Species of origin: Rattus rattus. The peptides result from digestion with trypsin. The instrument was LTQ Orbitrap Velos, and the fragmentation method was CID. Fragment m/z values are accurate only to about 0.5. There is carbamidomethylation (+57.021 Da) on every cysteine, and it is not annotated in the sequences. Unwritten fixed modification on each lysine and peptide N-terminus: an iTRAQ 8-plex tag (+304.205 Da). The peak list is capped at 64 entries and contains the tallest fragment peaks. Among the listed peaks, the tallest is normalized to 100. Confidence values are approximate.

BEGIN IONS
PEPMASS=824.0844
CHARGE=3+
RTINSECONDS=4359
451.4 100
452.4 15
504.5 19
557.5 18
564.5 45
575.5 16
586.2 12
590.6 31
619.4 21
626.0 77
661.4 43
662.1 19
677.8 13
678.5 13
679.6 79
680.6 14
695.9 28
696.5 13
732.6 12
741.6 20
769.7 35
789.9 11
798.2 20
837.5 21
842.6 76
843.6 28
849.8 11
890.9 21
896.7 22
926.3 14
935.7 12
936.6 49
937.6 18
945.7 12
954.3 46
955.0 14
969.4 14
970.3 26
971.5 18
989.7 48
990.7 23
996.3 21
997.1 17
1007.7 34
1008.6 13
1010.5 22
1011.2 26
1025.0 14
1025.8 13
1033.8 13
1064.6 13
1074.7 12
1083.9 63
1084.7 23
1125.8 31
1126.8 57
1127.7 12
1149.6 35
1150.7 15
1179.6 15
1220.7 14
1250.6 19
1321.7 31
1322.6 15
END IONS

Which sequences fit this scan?
SNIW(+31.99)VAGDAACFYDIK 0.90

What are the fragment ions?
451.4: y1, 564.5: y2, 679.6: y3, 842.6: y4, 989.7: y5, 1149.6: y6, 575.5: y6^2+, 1220.7: y7, 619.4: b3, 837.5: b4, 936.6: b5, 1007.7: b6, 1064.6: b7, 1179.6: b8, 590.6: b8^2+, 1250.6: b9, 626.0: b9^2+, 1321.7: b10, 661.4: b10^2+, 741.6: b11^2+, 896.7: b13^2+, 954.3: b14^2+, 732.6: y10^2+ or b11-18^2+, 452.4: y1 isotope, 680.6: y3 isotope, 843.6: y4 isotope, 937.6: b5 isotope, 990.7: y5 isotope, 1008.6: b6 isotope, 1150.7: y6 isotope, 1322.6: b10 isotope

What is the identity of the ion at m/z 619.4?
m/z 619.4 is assigned as b3, that is, the first 3 residues (SNI), charge 1+.